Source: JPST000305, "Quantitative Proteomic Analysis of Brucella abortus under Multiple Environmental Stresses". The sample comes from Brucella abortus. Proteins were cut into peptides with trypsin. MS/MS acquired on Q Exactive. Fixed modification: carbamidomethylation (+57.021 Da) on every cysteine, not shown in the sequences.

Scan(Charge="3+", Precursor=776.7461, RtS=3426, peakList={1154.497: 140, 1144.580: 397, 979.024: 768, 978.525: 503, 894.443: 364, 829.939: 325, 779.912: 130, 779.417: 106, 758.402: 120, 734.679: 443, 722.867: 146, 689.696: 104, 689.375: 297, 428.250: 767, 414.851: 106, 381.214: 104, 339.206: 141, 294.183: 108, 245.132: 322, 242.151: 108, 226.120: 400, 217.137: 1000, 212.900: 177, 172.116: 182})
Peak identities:
a2: 217.14
int(QP): 226.12
int(IQ): 242.15
b2: 245.13
y2: 294.18
int(IQP): 339.21
y13 2+: 722.87
y14 2+: 779.42
y14 2+ isotope: 779.91
y15 2+: 829.94
y8: 894.44
y18 2+: 978.53
y18 2+ isotope: 979.02
y10: 1144.58
Candidate sequences:
  MIQPSITLSNVHLHYAASAFK, fairly high
Formula: C106H166N28O29S
Share of listed intensity explained: 66%
Backbone bonds with an ion: 8 of 20
Source protein: RfbE, O-antigen export system ATP-binding protein RfbE (rfbE, Q57EK6)
Residues: 1-21
Taxon: Brucella abortus